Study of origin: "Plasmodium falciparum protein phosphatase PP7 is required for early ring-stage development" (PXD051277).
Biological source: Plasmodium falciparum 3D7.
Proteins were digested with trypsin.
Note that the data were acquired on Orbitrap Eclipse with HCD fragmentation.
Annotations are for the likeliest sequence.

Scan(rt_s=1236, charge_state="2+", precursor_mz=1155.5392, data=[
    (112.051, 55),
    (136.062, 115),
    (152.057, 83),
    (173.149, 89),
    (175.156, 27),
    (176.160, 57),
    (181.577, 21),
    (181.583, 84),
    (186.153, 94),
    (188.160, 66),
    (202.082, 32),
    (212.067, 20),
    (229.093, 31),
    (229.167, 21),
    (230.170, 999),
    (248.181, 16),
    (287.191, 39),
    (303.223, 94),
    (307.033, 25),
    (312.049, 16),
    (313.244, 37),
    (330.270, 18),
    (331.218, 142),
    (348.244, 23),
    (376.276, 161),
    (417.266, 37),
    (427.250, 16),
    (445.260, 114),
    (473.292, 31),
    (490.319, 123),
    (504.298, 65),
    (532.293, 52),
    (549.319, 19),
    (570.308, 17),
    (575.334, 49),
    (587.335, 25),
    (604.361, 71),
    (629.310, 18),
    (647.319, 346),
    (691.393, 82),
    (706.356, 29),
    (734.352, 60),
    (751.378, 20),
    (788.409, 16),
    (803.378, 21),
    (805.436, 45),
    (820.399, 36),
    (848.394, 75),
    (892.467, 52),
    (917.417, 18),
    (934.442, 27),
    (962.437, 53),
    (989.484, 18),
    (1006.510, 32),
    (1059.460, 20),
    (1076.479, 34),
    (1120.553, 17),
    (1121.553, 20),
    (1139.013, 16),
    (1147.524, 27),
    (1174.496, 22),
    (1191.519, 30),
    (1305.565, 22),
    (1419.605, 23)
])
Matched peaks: 376.276 (y1 +K[TMT6plex]); 490.319 (y2 +N); 604.361 (y3 +N); 691.393 (y4 +S); 805.436 (y5 +N); 892.467 (y6 +S); 1006.510 (y7 +N); 1120.553 (y8 +N); 331.218 (b1 +[TMT6plex]-T); 445.260 (b2 +N); 532.293 (b3 +S); 647.319 (b4 +D); 734.352 (b5 +S); 848.394 (b6 +N); 962.437 (b7 +N); 1076.479 (b8 +N); 473.292 (y2-NH3); 587.335 (y3-NH3); 788.409 (y5-NH3); 989.484 (y7-NH3); 427.250 (b2-H2O); 629.310 (b4-H2O); 1059.460 (b8-NH3); 303.223 (a1); 417.266 (a2); 504.298 (a3); 706.356 (a5); 820.399 (a6); 934.442 (a7); 202.082 (internal NS); 229.093 (internal NN); 230.170 (whole tag); 1121.553 (y8 13C)
Best candidate: [TMT6plex]-TNSDSNNNNNNSNSNNK[TMT6plex]
Certainty: very high
Modifications: a TMT 6/10/11-plex tag on the N-terminus and a TMT 6/10/11-plex tag on K17; Molecular formula: C82[13C]8H146N30[15N]2O39; Calculated mass: 2309.0634 Da; Error: +0.2 ppm; Matched intensity: 71%; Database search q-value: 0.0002; Protein: ubiquitinyl hydrolase 1 (PF3D7_0403500, Q8I1Z5); Protein positions: 96-112; Organism: Plasmodium falciparum; Residues the ladder does not order: none